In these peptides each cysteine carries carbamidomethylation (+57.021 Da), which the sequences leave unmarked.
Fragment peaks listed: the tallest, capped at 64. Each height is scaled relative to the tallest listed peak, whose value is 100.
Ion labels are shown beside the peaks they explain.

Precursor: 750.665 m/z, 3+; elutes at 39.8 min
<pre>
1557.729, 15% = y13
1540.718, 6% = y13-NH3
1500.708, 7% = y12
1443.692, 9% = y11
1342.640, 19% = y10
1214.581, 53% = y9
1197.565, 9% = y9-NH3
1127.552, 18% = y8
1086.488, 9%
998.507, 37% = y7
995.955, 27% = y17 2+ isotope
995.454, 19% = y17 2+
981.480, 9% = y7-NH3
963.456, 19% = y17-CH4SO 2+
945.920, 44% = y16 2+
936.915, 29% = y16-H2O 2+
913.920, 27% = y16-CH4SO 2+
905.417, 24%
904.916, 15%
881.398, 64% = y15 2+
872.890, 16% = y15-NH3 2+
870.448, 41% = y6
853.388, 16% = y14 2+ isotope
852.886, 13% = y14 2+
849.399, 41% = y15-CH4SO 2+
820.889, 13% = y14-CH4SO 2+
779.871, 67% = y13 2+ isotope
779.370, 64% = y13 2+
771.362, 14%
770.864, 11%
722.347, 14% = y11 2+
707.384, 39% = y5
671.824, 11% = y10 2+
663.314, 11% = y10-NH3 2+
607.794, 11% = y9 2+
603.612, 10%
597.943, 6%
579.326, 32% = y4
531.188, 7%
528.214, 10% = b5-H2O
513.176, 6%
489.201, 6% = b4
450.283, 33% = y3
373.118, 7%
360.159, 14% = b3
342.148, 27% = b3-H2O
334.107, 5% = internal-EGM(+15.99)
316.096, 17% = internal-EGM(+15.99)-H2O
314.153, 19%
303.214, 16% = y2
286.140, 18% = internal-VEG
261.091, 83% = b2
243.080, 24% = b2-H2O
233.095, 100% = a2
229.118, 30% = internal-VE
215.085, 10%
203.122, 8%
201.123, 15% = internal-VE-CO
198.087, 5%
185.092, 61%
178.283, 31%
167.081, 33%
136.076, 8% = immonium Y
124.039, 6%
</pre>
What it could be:
1. EMVEGM(+15.99)GGTQSEQYQEFRK - 0.99
Monoisotopic mass: 2248.9729 Da
Intensity explained: 81%
Protein match: Phosphatidylinositol 3-kinase catalytic subunit type 3 (PIK3C3, Q8NEB9)
Residues: 782-800
Protein's organism: Homo sapiens
Residues whose order the peaks leave open: E1-M2, R18-K19

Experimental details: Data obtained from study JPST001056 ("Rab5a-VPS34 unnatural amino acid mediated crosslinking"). Sample source (organism): Homo sapiens. The sample: material: SDS-PAGE gel band of crosslinked product (~126 kDa); treatment: crosslinking with Rab5a(Q79L)-GTP carrying BrCO6K at position 84; crosslinking partner: VPS34 complex II. Proteins were cut into peptides with trypsin. The experiment used Orbitrap Fusion Lumos as its mass spectrometer.